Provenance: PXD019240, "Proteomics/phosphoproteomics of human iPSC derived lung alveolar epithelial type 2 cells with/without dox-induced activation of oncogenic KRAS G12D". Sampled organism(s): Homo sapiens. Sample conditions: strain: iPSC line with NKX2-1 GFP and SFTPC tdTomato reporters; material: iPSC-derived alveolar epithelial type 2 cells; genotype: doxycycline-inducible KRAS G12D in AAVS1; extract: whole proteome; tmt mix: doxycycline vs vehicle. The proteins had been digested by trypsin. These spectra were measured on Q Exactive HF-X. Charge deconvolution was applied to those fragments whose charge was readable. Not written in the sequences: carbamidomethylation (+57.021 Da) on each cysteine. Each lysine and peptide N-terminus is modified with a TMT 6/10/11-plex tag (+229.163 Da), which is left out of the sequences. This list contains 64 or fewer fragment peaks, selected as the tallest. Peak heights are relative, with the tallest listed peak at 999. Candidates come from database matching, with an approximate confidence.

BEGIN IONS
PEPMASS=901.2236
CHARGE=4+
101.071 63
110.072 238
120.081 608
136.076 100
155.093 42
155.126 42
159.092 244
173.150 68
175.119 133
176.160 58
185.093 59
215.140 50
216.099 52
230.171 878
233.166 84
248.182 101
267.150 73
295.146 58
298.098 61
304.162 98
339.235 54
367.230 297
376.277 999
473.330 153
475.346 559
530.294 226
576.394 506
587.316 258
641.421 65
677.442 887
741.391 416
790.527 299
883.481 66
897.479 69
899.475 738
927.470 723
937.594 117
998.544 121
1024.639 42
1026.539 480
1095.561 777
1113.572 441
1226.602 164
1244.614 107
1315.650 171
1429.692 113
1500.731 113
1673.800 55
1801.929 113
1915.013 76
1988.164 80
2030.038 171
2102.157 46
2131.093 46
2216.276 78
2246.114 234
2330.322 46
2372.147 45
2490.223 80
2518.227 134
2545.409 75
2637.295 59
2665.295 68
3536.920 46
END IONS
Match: HYGPGWVSMANAGKDTN(+0.98)GSQFFITTVK
Confidence: 90%
Close rivals: none
Modified residues: deamidation on N17 | Calculated monoisotopic mass: 3600.8644 Da | Precursor error: +0.3 ppm | Explained intensity: 88% | Cleavages seen: 22 of 26 | Protein match: Peptidyl-prolyl cis-trans isomerase B (PPIB, P23284) | Position in protein: 132-158
Peak assignments: {"376.277": "y1", "475.346": "y2", "576.394": "y3", "677.442": "y4", "790.527": "y5", "937.594": "y6", "2102.157": "y15", "367.230": "b1", "530.294": "b2", "587.316": "b3", "741.391": "b5", "927.470": "b6", "1026.539": "b7", "1113.572": "b8", "1244.614": "b9", "1315.650": "b10", "1429.692": "b11", "1500.731": "b12", "1915.013": "b14", "2030.038": "b15", "2131.093": "b16", "2246.114": "b17", "2518.227": "b20", "2665.295": "b21", "1095.561": "b8-H2O", "1226.602": "b9-H2O", "2372.147": "b19-H2O", "899.475": "a6", "998.544": "a7", "2490.223": "a20", "2637.295": "a21", "215.140": "int(IT)", "216.099": "int(SQ)", "267.150": "int(FF-CO)", "295.146": "int(FF)", "101.071": "imm Q", "110.072": "imm H", "120.081": "imm F", "136.076": "imm Y", "159.092": "imm W", "230.171": "tag ion"}